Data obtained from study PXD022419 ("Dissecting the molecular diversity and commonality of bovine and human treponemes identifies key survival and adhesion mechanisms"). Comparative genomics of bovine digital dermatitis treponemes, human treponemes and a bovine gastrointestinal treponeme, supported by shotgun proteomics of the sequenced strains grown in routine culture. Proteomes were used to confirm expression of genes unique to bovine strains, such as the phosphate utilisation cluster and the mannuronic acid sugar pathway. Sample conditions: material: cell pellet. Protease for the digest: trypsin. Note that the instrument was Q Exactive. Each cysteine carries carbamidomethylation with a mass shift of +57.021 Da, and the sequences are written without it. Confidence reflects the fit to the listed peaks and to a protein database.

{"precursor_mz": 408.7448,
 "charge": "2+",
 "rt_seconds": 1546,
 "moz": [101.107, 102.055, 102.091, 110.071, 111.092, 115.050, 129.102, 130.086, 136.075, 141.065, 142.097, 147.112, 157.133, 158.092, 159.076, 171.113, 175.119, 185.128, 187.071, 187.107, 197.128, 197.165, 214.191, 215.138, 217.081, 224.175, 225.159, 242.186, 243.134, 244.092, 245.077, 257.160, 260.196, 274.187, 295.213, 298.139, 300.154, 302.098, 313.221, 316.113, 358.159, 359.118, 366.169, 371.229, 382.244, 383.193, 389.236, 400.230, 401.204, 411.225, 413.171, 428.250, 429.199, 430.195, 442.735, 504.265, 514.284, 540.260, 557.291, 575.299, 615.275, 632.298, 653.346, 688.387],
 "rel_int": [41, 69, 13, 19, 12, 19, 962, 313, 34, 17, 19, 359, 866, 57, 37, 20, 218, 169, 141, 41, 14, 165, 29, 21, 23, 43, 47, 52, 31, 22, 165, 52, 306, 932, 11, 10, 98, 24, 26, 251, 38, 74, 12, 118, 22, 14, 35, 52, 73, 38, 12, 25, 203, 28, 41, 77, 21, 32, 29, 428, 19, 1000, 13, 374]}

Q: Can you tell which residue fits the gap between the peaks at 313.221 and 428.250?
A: The difference is 115.029, which corresponds to aspartate (D), residue mass 115.027.

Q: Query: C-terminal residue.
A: K, lysine.

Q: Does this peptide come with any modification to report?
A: No reportable modification.

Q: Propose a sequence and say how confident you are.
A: KLADELK
Est. probability: 98%

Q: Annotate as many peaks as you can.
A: 147.112 [y1+], 260.196 [y2+], 389.236 [y3+], 504.265 [y4+], 575.299 [y5+], 688.387 [y6+], 242.186 [b2+], 313.221 [b3+], 428.250 [b4+], 557.291 [b5+], 129.102 [y1-H2O+], 130.086 [y1-NH3+], 371.229 [y3-H2O+], 224.175 [b2-H2O+], 225.159 [b2-NH3+], 295.213 [b3-H2O+], 411.225 [b4-NH3+], 540.260 [b5-NH3+], 653.346 [b6-NH3+], 101.107 [a1+], 214.191 [a2+], 400.230 [prec-NH3++], 300.154 [int LAD], 316.113 [int ADE], 358.159 [int DEL], 429.199 [int LADE], 102.055 [imm. E]

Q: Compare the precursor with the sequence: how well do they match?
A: Theoretical m/z 408.7449; mass error -0.3 ppm.